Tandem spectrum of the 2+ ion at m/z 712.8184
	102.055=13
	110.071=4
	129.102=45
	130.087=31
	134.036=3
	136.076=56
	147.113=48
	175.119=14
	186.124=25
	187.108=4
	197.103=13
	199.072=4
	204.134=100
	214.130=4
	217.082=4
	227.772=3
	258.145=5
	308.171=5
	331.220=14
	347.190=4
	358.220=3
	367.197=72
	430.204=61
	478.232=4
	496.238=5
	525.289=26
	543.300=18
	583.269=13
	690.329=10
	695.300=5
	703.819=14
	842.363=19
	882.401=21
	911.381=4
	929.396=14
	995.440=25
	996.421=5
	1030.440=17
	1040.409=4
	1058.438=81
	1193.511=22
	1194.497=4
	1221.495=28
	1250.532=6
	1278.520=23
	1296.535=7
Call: GRTDGPEESEYGK
Confidence in the match: confident, 99%
Modified residues: none
Monoisotopic mass: 1423.6216 Da
Explained intensity: 80%
Bonds covered: 7 of 12
Precursor neutral mass: 1423.622 Da
Matched peaks: 102.055: imm(E); 129.102: y(1)-H2O; 130.087: y(1)-NH3; 136.076: imm(Y); 147.113: y(1); 186.124: y(2)-H2O; 187.108: y(2)-NH3; 197.103: b(2)-NH3; 199.072: internal-TD-H2O; 204.134: y(2); 214.130: b(2); 217.082: internal-TD; 367.197: y(3); 430.204: b(4); 478.232: y(4)-H2O; 496.238: y(4); 583.269: y(5); 703.819: precursor-H2O 2+; 842.363: b(8); 911.381: b(9)-H2O; 929.396: b(9); 1030.440: a(10); 1058.438: b(10); 1193.511: a(11); 1221.495: b(11); 1250.532: a(12); 1278.520: b(12)

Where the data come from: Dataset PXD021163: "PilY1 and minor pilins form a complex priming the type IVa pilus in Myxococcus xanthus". organism=Myxococcus xanthus DK 1622. Experimental condition: strain: DK1622 derivative. Digestion of the proteins employed trypsin. Note that the instrument was Q Exactive.